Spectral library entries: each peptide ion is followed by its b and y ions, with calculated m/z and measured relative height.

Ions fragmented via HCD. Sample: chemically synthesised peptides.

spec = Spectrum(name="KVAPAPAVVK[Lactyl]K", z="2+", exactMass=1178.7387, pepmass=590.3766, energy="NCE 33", mass_to_charge=np.array([147.113,228.171,299.208,347.229,357.231,392.750,396.261,441.276,446.297,467.298,476.795,545.366,616.403,635.388,713.456,734.456,784.493,833.524,881.545,952.583,1033.641,1051.651]), i=np.array([10,10,27,33,17,4,1,11,20,5,9,9,4,4,71,9,17,11,100,72,5,22]), annotation=["y1","b2","b3","y2","y6^2","y7^2","b4","y8^2","y3","b5","y9^2","y4","y5","b7","y6","b8","y7","b9","y8","y9","b10","y10"])

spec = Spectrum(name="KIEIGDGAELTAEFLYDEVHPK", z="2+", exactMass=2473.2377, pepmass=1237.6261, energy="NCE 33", mass_to_charge=np.array([147.113,244.166,371.229,381.224,480.293,484.313,609.336,656.361,724.362,784.420,887.426,913.463,1000.510,1026.547,1127.594,1147.578,1173.579,1198.631,1327.674,1347.658,1448.706,1474.742,1561.790,1587.826,1690.832,1818.891,1990.939]), i=np.array([22,100,31,74,16,19,31,29,15,13,21,22,15,12,18,18,37,18,32,27,32,15,24,13,14,23,13]), annotation=["y1","y2","b3","y3","y4","b4","y5","b6","y6","b8","y7","b9","y8","b10","b11","y9","y21^2","b12","b13","y11","y12","b14","y13","b15","y14","y16","y18"])

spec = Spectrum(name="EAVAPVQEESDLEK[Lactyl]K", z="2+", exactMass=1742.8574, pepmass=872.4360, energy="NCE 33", mass_to_charge=np.array([147.113,201.087,300.155,347.229,371.193,476.271,589.356,687.343,722.862,791.415,824.415,920.457,1049.500,1177.558,1276.627,1373.679,1444.717]), i=np.array([30,98,86,46,16,10,23,28,13,27,14,27,33,33,15,100,22]), annotation=["y1","b2","b3","y2","b4","y3","y4","y11^2","y12^2","y6","b8","y7","y8","y9","y10","y11","y12"])

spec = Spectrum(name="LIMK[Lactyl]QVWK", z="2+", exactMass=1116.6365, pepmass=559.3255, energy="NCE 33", mass_to_charge=np.array([147.113,227.175,333.192,358.216,380.721,432.261,446.241,502.784,560.319,760.435,891.476,1004.560]), i=np.array([22,24,18,2,2,12,6,2,15,28,100,15]), annotation=["y1","b2","y2","b3","y5^2","y3","y6^2","y7^2","y4","y5","y6","y7"])

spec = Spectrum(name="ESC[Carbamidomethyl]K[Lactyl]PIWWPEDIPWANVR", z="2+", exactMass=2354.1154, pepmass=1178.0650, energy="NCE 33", mass_to_charge=np.array([175.119,217.082,274.187,388.230,742.399,855.484,970.510,1099.553,1196.606,1382.685,1568.765,1778.901]), i=np.array([20,3,2,3,31,42,8,8,100,37,20,24]), annotation=["y1","b2","y2","y3","y6","y7","y8","y9","y10","y11","y12","y14"])

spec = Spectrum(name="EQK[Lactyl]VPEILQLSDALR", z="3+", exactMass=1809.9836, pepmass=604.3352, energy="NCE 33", mass_to_charge=np.array([175.119,258.108,281.153,288.203,327.676,359.240,392.198,448.740,458.225,458.267,474.267,505.282,557.293,561.299,674.383,783.388,802.442,896.472,915.526,1009.556,1028.610,1137.615,1254.705]), i=np.array([26,3,2,7,2,38,2,2,34,1,21,2,36,85,100,19,74,31,28,5,7,3,2]), annotation=["y1","b2","y5^2","y2","b5^2","y3","b6^2","b7^2","b3","y8^2","y4","b8^2","b4","y5","y6","b6","y7","b7","y8","b8","y9","b9","y11"])

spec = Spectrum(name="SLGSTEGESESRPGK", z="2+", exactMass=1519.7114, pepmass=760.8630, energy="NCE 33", mass_to_charge=np.array([147.113,201.123,258.145,301.187,457.288,544.320,588.778,632.289,632.294,660.805,673.363,760.395,889.437,946.459,1075.501,1176.549,1320.603]), i=np.array([16,31,20,22,11,17,15,19,19,34,11,51,17,100,52,41,60]), annotation=["y1","b2","b3","y3","y4","y5","y11^2","b7","y12^2","y13^2","y6","y7","y8","y9","y10","y11","y13"])